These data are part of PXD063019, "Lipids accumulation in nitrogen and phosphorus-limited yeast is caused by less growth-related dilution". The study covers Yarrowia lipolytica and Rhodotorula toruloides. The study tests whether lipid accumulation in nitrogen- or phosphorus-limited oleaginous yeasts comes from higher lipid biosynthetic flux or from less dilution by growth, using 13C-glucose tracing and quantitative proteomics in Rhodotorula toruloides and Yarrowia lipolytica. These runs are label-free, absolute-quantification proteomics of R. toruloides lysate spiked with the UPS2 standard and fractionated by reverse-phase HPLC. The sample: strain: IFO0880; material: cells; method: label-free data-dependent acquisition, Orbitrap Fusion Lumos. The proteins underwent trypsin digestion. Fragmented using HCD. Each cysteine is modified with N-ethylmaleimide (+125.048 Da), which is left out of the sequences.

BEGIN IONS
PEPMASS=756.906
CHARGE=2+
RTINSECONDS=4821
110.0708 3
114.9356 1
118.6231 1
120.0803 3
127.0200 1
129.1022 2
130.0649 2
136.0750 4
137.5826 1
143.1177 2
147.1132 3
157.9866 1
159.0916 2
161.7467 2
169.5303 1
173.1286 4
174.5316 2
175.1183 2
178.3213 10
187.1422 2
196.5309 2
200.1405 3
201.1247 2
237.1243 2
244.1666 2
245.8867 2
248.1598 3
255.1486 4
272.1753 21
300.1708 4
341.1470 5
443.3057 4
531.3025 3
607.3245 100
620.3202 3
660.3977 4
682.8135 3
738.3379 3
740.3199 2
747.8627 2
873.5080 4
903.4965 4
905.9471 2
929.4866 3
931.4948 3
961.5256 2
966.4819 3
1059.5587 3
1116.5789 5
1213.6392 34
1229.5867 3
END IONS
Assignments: 607.32 [y12++]; 1213.64 [y12]; 272.18 [a2]; 1116.58 [y11]; 341.15 [PGAD internal]; 660.40 [y6]; 873.51 [y8]; 300.17 [b2]; 147.11 [y1]; 248.16 [y2]; 1059.56 [y10]; 159.09 [immonium W]; 129.10 [y1-H2O]
Suggested sequence: WIPGADNVADILTK
Estimated confidence: high
Chemical formula: C69H109N17O21 | Calculated mass: 1511.7984 Da | Explained intensity: 66% | Order not shown by the fragments: W1-I2, A5-D6, N7-V8, A9-L12